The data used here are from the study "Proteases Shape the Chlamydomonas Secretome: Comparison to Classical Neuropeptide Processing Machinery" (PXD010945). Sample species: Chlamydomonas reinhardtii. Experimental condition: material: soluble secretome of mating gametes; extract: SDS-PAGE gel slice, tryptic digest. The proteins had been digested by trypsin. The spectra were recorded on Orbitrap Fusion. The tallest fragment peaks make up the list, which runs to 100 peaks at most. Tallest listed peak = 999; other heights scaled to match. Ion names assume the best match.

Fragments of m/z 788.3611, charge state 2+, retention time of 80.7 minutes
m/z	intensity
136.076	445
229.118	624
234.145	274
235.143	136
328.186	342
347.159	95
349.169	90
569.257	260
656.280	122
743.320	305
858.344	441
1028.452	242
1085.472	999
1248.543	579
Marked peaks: {"234.145": "y2 +SK", "349.169": "y3 +D", "569.257": "y5 +GY", "743.320": "y7 +SS", "858.344": "y8 +D", "1028.452": "y10 +GL", "1085.472": "y11 +G", "1248.543": "y12 +Y", "229.118": "b2 +LD", "328.186": "b3 +V", "136.076": "imm. Y"}
Top hit: LDVYGGLDSSGYDSK
Match probability: 0.99
Calculated monoisotopic mass: 1574.7100 Da
Mass error: -1.5 ppm
Matched intensity: 93%
Bond coverage: 9 of 14
Protein: Peptidase C1A papain C-terminal domain-containing protein (CHLRE_08g358522v5, A8JID7)
Location: 82-96
Taxon: Chlamydomonas reinhardtii
Residues the ladder does not order: L1-D2, G6-L7, G11-Y12, S14-K15